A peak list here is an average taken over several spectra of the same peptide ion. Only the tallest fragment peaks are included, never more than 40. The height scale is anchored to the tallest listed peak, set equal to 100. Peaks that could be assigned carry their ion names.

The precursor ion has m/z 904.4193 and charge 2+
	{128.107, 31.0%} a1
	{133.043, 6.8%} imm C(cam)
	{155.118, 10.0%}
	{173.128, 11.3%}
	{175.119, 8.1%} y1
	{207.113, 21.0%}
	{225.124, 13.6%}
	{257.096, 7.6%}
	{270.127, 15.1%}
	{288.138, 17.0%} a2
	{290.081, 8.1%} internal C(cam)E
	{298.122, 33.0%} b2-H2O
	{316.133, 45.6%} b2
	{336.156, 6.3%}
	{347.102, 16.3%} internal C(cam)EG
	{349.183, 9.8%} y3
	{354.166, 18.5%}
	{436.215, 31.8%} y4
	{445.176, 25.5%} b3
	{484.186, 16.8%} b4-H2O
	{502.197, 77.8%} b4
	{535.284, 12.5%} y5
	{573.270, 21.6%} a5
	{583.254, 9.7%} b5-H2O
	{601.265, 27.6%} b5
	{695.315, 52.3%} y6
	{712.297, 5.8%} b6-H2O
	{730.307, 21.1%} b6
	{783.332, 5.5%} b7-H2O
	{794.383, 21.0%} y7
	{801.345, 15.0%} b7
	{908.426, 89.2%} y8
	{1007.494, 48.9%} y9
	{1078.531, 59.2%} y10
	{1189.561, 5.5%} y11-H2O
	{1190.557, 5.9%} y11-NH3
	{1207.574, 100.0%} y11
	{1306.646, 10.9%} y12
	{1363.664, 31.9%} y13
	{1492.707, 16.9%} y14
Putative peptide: (ac)-LC(cam)EGVEAVNVC(cam)VSSSR
Conf.: 0.99
Modified residues: acetylation on the N-terminus, carbamidomethylation on C2 and carbamidomethylation on C11; Molecular formula: C72H122N22O28S2; Theoretical neutral mass: 1806.8240 Da; Intensity explained: 90%; Cleavages seen: 13 of 15

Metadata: The sample was taken from Homo sapiens. The fragments were produced by HCD.